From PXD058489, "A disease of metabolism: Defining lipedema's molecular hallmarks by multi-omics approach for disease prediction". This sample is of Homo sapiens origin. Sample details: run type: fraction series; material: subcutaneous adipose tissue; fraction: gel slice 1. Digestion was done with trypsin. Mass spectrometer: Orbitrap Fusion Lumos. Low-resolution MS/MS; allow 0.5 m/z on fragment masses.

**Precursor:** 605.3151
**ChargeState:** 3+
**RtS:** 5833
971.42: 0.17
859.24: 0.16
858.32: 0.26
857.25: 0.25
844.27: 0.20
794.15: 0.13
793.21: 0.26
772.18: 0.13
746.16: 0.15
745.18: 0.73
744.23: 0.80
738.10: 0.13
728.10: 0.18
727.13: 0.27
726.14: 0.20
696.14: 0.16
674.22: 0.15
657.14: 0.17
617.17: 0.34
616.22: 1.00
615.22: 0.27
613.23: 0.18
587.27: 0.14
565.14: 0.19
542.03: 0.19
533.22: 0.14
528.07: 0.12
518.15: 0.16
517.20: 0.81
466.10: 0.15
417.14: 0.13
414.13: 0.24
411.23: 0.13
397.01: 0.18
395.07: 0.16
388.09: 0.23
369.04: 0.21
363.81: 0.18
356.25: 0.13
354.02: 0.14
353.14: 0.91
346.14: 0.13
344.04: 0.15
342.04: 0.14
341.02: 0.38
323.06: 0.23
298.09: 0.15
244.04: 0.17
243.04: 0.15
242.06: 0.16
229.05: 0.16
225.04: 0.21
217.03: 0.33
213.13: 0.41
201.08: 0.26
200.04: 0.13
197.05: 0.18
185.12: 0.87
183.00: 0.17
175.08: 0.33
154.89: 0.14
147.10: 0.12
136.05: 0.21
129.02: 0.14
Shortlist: {"LVSELDDANLQVENVR": "very high, 99%"}
Chemical formula: C76H128N22O29 | Precursor mass error: +0.9 ppm | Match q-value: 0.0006 | Protein: Utrophin (UTRN, P46939) | Residues: 1693-1708 | Measured neutral mass: 1812.923 Da
Fragment ions: y1 = 175.08, a2 = 185.12, b2 = 213.13, y3 = 388.09, y4 = 517.20, y4+i = 518.15, b5 = 542.03, y5 = 616.22, y5+i = 617.17, b6 = 657.14, y6 = 744.23, b7 = 772.18, y7 = 857.25, y8 = 971.42